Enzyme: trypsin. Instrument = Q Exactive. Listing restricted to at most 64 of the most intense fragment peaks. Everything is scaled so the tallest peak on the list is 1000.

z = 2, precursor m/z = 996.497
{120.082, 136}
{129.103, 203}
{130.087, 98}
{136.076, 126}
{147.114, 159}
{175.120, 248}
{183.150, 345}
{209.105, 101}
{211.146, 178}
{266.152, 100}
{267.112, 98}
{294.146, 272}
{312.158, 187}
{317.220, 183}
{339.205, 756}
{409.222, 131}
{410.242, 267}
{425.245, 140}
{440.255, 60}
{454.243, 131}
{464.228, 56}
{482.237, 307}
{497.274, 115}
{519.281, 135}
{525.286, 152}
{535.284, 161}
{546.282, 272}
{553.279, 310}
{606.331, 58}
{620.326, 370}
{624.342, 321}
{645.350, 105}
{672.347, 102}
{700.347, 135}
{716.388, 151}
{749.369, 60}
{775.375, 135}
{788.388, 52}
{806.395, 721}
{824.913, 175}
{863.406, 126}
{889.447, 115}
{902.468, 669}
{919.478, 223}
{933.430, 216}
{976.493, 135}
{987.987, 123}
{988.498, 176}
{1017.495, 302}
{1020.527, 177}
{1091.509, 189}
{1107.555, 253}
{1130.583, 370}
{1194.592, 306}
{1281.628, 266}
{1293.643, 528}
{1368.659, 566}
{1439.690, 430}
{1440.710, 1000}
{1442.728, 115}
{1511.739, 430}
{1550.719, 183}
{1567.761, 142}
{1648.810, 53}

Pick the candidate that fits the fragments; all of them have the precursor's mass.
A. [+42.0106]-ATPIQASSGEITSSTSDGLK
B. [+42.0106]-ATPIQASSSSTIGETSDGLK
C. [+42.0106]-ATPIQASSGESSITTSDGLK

[+42.0106]-ATPIQASSSSTIGETSDGLK, labeled B. For the b and y ions, the match counts are 13 for A, 18 for B and 13 for C.

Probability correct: 99%
Peak identities:
m/z 129.103: y1-H2O
m/z 130.087: y1-NH3
m/z 147.114: y1
m/z 294.146: b3-H2O
m/z 312.158: b3
m/z 317.220: y3
m/z 339.205: int. PIQ
m/z 410.242: int. PIQA
m/z 425.245: b4
m/z 440.255: int. TPIQ
m/z 497.274: int. PIQAS
m/z 519.281: y5
m/z 535.284: b5-H2O
m/z 606.331: b6-H2O
m/z 620.326: y6
m/z 624.342: b6
m/z 749.369: y7
m/z 775.375: y16-H2O²⁺
m/z 788.388: y8-H2O
m/z 806.395: y8
m/z 889.447: y18²⁺
m/z 919.478: y9
m/z 987.987: precursor-NH3²⁺
m/z 1020.527: y10
m/z 1107.555: y11
m/z 1194.592: y12
m/z 1281.628: y13
m/z 1368.659: y14
m/z 1439.690: y15
m/z 1550.719: y16-NH3
m/z 1567.761: y16